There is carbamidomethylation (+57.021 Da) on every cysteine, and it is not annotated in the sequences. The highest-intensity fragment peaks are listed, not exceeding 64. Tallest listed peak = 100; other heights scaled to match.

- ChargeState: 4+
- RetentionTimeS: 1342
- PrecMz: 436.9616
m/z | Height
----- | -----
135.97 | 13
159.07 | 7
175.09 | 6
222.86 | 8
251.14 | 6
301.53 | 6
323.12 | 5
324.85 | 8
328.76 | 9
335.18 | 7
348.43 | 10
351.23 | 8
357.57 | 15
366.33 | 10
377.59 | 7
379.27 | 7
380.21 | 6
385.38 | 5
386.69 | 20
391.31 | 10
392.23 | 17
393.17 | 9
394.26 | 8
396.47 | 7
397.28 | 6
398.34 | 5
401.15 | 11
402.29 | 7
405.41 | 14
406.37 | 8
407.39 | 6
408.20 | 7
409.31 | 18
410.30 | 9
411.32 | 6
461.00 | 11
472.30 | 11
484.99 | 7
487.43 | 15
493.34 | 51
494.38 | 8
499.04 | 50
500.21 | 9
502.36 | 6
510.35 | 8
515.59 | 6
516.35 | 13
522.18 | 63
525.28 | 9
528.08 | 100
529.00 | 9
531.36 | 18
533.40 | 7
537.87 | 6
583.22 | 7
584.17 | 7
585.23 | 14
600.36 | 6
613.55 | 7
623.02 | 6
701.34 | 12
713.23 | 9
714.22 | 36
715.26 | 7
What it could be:
- YSNHQELTATQHTSK, 0.99
Modifications: none
Elemental formula: C73H113N23O27
Calculated mass: 1743.8176 Da
Precursor mass error: -0.2 ppm
Matched intensity: 30%
Protein: RNA-binding protein (TCDM_05647, V5BDL5)
Location: 149-163
Protein's organism: Trypanosoma cruzi
Precursor neutral mass: 1743.817 Da
Peak labels: 251.14 is b2, 335.18 is y3, 351.23 is y6 2+, 386.69 is y7 2+, 461.00 is y12 3+, 472.30 is y4, 487.43 is b8 2+, 499.04 is y13 3+, 502.36 is b4, 528.08 is y14 3+, 600.36 is y5, 701.34 is y6

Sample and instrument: Taxonomy: Trypanosoma cruzi Dm28c. Conditions of this sample: strain: Dm28c; treatment: pull-down bait TcSub2. Digestion was done with trypsin. Acquisition instrument: LTQ Orbitrap XL ETD. Expect fragment mass errors of up to 0.5 m/z.